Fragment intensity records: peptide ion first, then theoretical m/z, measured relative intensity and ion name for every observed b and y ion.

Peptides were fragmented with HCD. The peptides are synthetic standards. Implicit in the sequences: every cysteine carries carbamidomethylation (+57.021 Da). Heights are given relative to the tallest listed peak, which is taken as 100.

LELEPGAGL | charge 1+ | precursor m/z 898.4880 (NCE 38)
132.102 8 y1
189.123 31 y2
243.134 93 b2
260.160 13 y3
317.182 15 y4
356.218 10 b3
414.235 100 y5
485.261 2 b4

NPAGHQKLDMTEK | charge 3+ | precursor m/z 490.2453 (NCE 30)
147.113 100 y1
276.155 33 y2
367.191 60 b7++
377.203 40 y3
423.733 24 b8++
481.246 60 b9++
508.244 73 y4
546.766 19 b10++
565.287 12 y9++
597.290 19 b11++
605.279 10 b6
623.271 80 y5
629.316 27 y11++
661.812 9 b12++
677.843 53 y12++
733.374 10 b7
736.355 89 y6
864.450 25 y7
961.485 15 b9

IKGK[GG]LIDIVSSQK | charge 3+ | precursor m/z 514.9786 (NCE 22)
147.113 4 y1
242.186 9 b2
271.176 2 b4++
274.656 10 y5++
299.208 1 b3
327.719 10 b5++
331.198 12 y6++
362.203 10 y3
384.261 62 b6++
388.711 8 y7++
441.774 49 b7++
445.253 8 y8++
449.235 88 y4
498.316 58 b8++
501.795 2 y9++
541.346 8 b4
547.850 36 b9++
548.304 100 y5
591.366 7 b10++
622.864 1 y10++
651.375 22 y11++
654.430 34 b5
661.388 32 y6
698.912 2 b12++
715.422 13 y12++
767.514 23 b6
776.415 100 y7
882.541 33 b7
889.499 8 y8
995.625 13 b8
1002.583 2 y9

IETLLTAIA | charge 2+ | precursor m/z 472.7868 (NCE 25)
203.139 64 y2
243.134 19 b2
344.182 22 b3
457.266 21 b4
570.350 21 b5
671.397 40 b6
742.435 100 b7

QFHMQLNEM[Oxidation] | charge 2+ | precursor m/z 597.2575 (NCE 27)
166.053 100 y1
276.134 2 b2
295.096 28 y2
336.650 1 b5++
393.192 1 b6++
409.139 23 y3
413.193 19 b3
450.213 5 b7++
514.735 6 b8++
522.223 12 y4
544.234 18 b4
672.292 36 b5
781.322 1 y6
785.376 39 b6
899.419 36 b7
918.381 3 y7
1028.462 30 b8

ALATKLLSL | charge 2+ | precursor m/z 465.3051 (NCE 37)
132.102 39 y1
185.128 100 b2
219.134 47 y2
256.166 10 b3
332.218 3 y3
357.213 9 b4
445.302 3 y4
485.308 4 b5
573.397 17 y5
598.392 11 b6
674.445 15 y6
711.476 3 b7
745.482 17 y7

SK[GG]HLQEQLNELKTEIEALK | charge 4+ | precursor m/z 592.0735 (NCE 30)
147.113 47 y1
260.197 14 y2
290.664 7 b4++
330.177 6 b2
331.234 16 y3
354.693 13 b5++
419.214 11 b6++
460.277 11 y4
466.277 20 y8++
467.236 8 b3
467.605 6 y12+++
483.244 25 b7++
522.819 33 y9++
539.786 9 b8++
580.320 11 b4
587.340 19 y10++
596.807 10 b9++
633.686 9 y16+++
644.361 100 y11++
661.328 20 b10++
679.372 70 y17+++
700.903 86 y12++
702.403 21 y6
708.379 10 b5
717.870 12 b11++
764.933 28 y13++
803.451 80 y7
829.454 53 y14++
893.483 18 y15++
931.546 29 y8
1018.555 19 y17++
1053.545 15 b17++

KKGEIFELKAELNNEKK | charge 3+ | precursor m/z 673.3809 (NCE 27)
129.102 80 b2++
147.113 13 y1
257.197 13 b2
275.208 17 y2
404.250 1 y3
416.732 3 b7++
443.261 3 b4
473.254 8 y8++
518.293 3 y4
537.321 20 b9++
556.345 5 b5
572.840 12 b10++
593.843 21 y10++
632.336 10 y5
637.361 9 b11++
658.364 4 y11++
693.903 7 b12++
703.414 3 b6
731.899 6 y12++
745.420 11 y6
750.925 3 b13++
788.441 6 y13++
807.946 4 b14++
832.456 16 b7
852.962 2 y14++
872.467 26 b15++
874.463 15 y7
881.473 63 y15++
936.515 17 b16++
945.520 100 y16++
1073.595 8 y9
1186.679 2 y10

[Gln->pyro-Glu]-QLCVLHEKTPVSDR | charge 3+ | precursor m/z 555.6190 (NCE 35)
175.119 22 y1
225.123 6 b2
287.153 47 y5++
290.146 2 y2
337.677 5 y6++
377.178 29 y3
385.154 56 b3
466.246 1 y8++
476.246 24 y4
484.222 13 b4
496.255 3 b8++
534.775 30 y9++
546.779 8 b9++
573.299 100 y5
591.317 21 y10++
595.305 1 b10++
597.307 3 b5
640.852 10 y11++
674.347 17 y6
720.867 11 y12++
734.365 7 b6
802.442 12 y7
863.408 9 b7
931.484 13 y8
991.503 9 b8
1068.543 2 y9
1092.551 2 b9

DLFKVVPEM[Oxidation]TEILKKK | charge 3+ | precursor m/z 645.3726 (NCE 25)
147.113 35 y1
229.118 42 b2
275.208 19 y2
315.239 7 y5++
376.187 24 b3
379.760 3 y6++
400.239 4 b7++
403.303 11 y3
430.284 10 y7++
464.761 4 b8++
503.802 25 y8++
516.387 19 y4
538.278 8 b9++
568.323 4 y9++
588.802 24 b10++
603.350 33 b5
616.850 100 y10++
629.471 29 y5
653.323 4 b11++
666.384 38 y11++
702.419 86 b6
709.865 4 b12++
715.918 50 y12++
758.513 15 y6
779.965 43 y13++
853.500 39 y14++
859.561 29 y7
894.502 25 b15++
928.514 22 b8
1006.597 6 y8
1075.549 3 b9
1232.692 4 y10
1305.640 1 b11